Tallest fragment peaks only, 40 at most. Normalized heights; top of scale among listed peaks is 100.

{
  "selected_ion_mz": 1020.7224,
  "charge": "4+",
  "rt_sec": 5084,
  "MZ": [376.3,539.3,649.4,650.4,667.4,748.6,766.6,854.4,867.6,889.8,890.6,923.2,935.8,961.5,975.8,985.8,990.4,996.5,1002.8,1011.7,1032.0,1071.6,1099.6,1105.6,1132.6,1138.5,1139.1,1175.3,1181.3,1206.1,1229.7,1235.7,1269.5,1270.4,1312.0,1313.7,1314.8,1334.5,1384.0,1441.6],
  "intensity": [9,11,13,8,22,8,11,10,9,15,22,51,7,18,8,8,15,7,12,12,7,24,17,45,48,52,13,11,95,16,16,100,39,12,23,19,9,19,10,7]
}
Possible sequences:
  VKHQYGHAFYDSASDQDIFTVEQVDSDETVQYTQK selected as M+1, probability 65%
  VKHQ[Deamidated]YGHAFYDSASDQDIFTVEQVDSDETVQYTQK, probability 10%
Annotated peaks under the best match: 1235.7 (y21-H2O++ or b32+++), 1181.3 (b31+++), 1138.5 (b30+++), 923.2 (b24+++), 1105.6 (b19++), 1071.6 (b28+++), 667.4 (y5), 1334.5 (b23++), 1313.7 (y11), 1206.1 (b21++), 889.8 (b23+++), 990.4 (b26+++), 649.4 (y5-H2O), 539.3 (y4), 766.6 (y6), 1384.0 (b24++), 867.6 (y7), 376.3 (y3), 1314.8 (y11 isotope), 975.8 (b17++), 748.6 (y6-H2O), 1032.0 (b18++), 1441.6 (b25++), 935.8 (y16++), 996.5 (y8)

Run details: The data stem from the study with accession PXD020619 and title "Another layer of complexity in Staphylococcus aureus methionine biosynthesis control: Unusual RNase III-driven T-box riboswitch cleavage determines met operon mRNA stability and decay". The sample analysed here came from Staphylococcus aureus subsp. aureus str. Newman. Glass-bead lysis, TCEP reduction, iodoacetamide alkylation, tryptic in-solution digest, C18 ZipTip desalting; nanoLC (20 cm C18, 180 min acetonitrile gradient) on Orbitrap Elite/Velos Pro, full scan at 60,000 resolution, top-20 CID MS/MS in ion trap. Recorded for this sample: strain: Newman; material: cells; medium: chemically defined medium without methionine; treatment: methionine addition after methionine deprivation; dose: 10 mM methionine; time: 240 min after methionine addition; method: Orbitrap Elite, label-free. The proteins underwent trypsin digestion. Spectra were acquired by CID fragmentation. Fragment m/z values are accurate only to about 0.5.